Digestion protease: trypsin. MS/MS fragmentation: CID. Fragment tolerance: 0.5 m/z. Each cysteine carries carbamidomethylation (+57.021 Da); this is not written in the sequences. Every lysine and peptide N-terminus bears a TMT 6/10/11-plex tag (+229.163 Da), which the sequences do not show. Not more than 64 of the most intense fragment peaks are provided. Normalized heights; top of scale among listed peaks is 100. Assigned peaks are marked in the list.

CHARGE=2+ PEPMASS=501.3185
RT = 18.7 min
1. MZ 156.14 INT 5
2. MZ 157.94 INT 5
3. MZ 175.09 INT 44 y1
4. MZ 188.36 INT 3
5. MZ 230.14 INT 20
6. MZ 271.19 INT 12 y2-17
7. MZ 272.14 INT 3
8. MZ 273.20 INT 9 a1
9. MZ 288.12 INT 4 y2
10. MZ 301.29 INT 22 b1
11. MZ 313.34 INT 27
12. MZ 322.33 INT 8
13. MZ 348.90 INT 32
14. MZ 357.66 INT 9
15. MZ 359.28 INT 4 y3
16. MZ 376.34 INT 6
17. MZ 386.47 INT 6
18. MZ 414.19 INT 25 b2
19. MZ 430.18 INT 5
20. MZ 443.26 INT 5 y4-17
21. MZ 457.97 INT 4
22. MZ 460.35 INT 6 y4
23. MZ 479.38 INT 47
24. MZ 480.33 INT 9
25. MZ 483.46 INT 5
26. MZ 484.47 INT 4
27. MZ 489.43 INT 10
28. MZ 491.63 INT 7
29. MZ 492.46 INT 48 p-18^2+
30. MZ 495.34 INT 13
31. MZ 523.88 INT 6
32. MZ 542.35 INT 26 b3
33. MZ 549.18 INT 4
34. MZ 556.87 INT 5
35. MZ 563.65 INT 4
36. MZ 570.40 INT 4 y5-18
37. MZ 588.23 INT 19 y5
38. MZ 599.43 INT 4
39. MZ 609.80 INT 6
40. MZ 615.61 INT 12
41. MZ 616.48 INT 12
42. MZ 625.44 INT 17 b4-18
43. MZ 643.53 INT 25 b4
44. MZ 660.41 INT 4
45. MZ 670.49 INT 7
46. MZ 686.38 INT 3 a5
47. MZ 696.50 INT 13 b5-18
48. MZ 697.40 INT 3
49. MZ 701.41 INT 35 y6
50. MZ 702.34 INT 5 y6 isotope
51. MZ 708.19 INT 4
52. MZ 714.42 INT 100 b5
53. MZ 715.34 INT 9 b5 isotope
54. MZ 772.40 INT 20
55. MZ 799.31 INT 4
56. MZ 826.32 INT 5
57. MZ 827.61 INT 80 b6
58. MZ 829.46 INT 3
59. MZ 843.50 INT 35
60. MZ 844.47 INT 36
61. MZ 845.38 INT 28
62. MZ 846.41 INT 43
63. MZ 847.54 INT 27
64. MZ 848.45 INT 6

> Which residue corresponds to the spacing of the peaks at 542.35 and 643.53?
The residue matching the gap of 101.18 is threonine (T), residue mass 101.05.

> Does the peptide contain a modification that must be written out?
Negative.

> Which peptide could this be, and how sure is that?
AIQTALR - 90%; or AIQTAIR - 5%

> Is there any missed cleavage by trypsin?
None.

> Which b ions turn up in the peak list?
b1, b2, b3, b4, b5 and b6.

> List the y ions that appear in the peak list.
y1, y2, y3, y4, y5 and y6.

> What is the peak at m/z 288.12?
The peak at m/z 288.12 belongs to y2, i.e. the last 2 residues (LR), charge 1+.